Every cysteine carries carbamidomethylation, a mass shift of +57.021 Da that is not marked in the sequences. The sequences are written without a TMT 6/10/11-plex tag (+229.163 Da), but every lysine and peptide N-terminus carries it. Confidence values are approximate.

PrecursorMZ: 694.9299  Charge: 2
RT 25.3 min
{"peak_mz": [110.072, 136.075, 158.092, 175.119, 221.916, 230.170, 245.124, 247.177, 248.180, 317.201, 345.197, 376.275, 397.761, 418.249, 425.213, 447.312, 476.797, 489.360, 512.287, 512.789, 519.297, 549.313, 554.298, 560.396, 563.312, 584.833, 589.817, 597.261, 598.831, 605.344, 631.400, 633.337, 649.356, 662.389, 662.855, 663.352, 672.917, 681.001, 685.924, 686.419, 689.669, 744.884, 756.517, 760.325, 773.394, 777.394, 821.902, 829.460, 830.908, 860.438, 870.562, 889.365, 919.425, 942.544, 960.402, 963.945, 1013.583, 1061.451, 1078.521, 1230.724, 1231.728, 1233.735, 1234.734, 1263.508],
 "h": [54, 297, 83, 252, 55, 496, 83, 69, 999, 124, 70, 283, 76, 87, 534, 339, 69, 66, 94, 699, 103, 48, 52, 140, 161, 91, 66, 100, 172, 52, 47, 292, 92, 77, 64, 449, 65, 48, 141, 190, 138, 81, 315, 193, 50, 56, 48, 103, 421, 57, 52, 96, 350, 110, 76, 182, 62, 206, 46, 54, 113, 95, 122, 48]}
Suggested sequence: STTNPVIAK
Reliability: confident
Monoisotopic mass: 1387.8441 Da
Error: +0.9 ppm
Intensity explained: 28%
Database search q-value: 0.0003
Specificity: one end was not made by the enzyme
Residues the ladder does not order: P5-V6
Peak labels:
m/z 230.170: cleaved tag
m/z 317.201: b1
m/z 376.275: y1
m/z 418.249: b2
m/z 447.312: y2
m/z 519.297: b3
m/z 560.396: y3
m/z 605.344: a4
m/z 633.337: b4
m/z 685.924: p-H2O++
m/z 686.419: p-NH3++
m/z 756.517: y5
m/z 829.460: b6
m/z 870.562: y6
m/z 942.544: b7
m/z 1013.583: b8

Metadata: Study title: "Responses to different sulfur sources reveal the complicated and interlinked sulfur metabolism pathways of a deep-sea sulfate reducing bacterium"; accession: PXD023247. The sample was sourced from Oceanidesulfovibrio marinus. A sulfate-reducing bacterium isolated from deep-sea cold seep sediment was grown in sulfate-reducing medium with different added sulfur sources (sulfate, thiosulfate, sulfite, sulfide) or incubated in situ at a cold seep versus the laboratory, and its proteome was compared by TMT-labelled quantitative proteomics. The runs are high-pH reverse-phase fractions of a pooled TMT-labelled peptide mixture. The sample: run type: fraction series; strain: CS1; material: cells. Proteins were proteolysed with trypsin. Instrument: Q Exactive Plus (fragmentation by HCD).